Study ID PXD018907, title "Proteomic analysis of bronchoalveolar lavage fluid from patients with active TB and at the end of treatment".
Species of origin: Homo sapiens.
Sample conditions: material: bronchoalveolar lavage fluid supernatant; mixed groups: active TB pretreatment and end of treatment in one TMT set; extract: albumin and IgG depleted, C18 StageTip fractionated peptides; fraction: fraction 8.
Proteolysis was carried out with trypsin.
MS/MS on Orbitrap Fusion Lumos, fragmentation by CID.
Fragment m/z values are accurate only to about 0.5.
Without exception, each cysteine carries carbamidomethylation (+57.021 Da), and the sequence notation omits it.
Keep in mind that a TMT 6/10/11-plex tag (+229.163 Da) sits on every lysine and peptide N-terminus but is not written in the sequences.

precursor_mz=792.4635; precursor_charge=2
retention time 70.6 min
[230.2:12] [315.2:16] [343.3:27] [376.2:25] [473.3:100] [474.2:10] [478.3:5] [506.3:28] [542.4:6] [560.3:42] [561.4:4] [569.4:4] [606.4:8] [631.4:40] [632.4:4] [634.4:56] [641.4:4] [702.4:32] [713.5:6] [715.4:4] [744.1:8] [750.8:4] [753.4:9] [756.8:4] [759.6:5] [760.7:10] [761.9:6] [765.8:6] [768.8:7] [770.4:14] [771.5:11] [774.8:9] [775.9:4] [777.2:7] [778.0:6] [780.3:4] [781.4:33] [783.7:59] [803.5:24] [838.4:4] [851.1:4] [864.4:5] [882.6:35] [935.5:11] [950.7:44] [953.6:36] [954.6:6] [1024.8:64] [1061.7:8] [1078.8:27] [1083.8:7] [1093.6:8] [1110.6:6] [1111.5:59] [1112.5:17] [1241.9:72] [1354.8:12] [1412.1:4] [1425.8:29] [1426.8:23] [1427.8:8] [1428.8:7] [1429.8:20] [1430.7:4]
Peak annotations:
- a1, 315.2
- b1, 343.3
- y1, 376.2
- y2, 473.3
- y2 13C, 474.2
- a2, 478.3
- b2, 506.3
- y3-H2O, 542.4
- y3, 560.3
- y3 13C, 561.4
- a3, 606.4
- y4, 631.4
- y4 13C, 632.4
- b3, 634.4
- y5, 702.4
- a4, 753.4
- b4, 781.4
- precursor-H2O²⁺, 783.7
- y6, 803.5
- b5-H2O, 864.4
- b5, 882.6
- b6-H2O, 935.5
- y7, 950.7
- b6, 953.6
- b6 13C, 954.6
- b7, 1024.8
- y8-NH3, 1061.7
- y8, 1078.8
- a8, 1083.8
- b8-H2O, 1093.6
- b8, 1111.5
- b8 13C, 1112.5
- y9, 1241.9
Assignment: IYQFTAASPK
Confidence in the match: almost certain, 99%
Theoretical neutral mass: 1582.9125 Da
Intensity explained: 78%
Protein's organism: Homo sapiens